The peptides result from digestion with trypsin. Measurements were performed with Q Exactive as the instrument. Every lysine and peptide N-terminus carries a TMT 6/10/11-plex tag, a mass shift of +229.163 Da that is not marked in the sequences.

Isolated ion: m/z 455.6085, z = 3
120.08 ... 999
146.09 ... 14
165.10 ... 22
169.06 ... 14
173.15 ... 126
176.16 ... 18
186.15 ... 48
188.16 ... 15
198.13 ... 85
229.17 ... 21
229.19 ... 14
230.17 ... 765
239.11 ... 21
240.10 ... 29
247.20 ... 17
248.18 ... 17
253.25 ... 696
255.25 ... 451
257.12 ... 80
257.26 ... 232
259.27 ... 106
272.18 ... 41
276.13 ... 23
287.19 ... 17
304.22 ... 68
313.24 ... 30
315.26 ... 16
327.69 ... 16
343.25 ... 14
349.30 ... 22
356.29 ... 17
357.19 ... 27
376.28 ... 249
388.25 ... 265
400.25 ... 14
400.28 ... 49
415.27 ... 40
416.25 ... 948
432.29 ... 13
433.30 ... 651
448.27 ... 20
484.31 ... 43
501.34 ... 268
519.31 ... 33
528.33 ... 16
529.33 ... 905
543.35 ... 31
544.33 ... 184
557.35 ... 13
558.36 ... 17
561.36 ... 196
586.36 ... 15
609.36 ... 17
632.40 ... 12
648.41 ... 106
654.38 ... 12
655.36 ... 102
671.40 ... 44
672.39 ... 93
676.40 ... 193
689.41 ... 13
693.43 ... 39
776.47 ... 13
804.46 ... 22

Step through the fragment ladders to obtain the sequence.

Precursor: m/z 455.6085; charge: 3+; neutral mass: 1363.804 Da.

y series, C-terminal residue first, counted from water plus a proton (19.018):
y1 376.28: +357.26 = K(+229.16)
y2 433.30: +57.02 = G
y3 561.36: +128.06 = Q
y4 689.41: +128.05 = Q
Interval from the last y ion to the full peptide (MH+): 675.40 = a gap (residues unknown)

b ions, from the N-terminus, starting at a proton (1.007):
b1 416.25: +415.24 = W with the terminal +229.16
b2 529.33: +113.08 = L/I
b3 676.40: +147.07 = F
b4 804.46: +128.06 = Q
Step from the last b ion to MH+ less water: 542.34 = a gap (residues unknown)

The peptide matched here is WLFQQGK; its mass is calculated as 1363.802 Da. Telling L from I takes more than these masses.

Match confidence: 0.99
Fragment matches: 120.08 = F immonium, 230.17 = whole tag, 257.12 = QQ internal, 276.13 = FQ internal, 376.28 = y(1), 388.25 = a(1), 416.25 = b(1), 433.30 = y(2), 501.34 = a(2), 529.33 = b(2), 543.35 = y(3)-H2O, 544.33 = y(3)-NH3, 561.36 = y(3), 648.41 = a(3), 671.40 = y(4)-H2O, 672.39 = y(4)-NH3, 676.40 = b(3), 689.41 = y(4), 776.47 = a(4), 804.46 = b(4)